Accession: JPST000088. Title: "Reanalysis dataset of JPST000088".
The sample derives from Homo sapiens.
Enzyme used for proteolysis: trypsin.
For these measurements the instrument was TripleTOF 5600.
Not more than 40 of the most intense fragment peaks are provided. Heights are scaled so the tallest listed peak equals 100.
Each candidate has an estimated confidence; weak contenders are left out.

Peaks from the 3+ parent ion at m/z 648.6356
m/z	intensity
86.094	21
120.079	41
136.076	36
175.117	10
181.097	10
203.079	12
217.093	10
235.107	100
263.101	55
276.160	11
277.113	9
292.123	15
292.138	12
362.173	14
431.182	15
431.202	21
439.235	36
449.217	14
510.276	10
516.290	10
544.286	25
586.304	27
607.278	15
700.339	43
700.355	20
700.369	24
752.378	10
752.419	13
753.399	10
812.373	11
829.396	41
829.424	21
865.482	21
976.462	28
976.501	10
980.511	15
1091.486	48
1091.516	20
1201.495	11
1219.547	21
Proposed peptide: DFVSLYQDFENFYTR, 99%
PTMs: none; Chemical formula: C91H122N20O28; Calculated mass: 1942.8737 Da; Precursor error: +5.8 ppm; Order not fixed by the main ion series: D1-F2, S4-Y6, Y13-T14
Peak assignments: 175.117 y1 | 439.235 y3 | 586.304 y4 | 700.339 y5 | 829.396 y6 | 976.462 y7 | 1091.486 y8 | 1219.547 y9 | 263.101 b2 | 362.173 b3 | 812.373 y6-17 | 431.202 b4-18 | 544.286 b5-18 | 235.107 a2 | 86.094 Imm-L/I | 120.079 Imm-F | 136.076 Imm-Y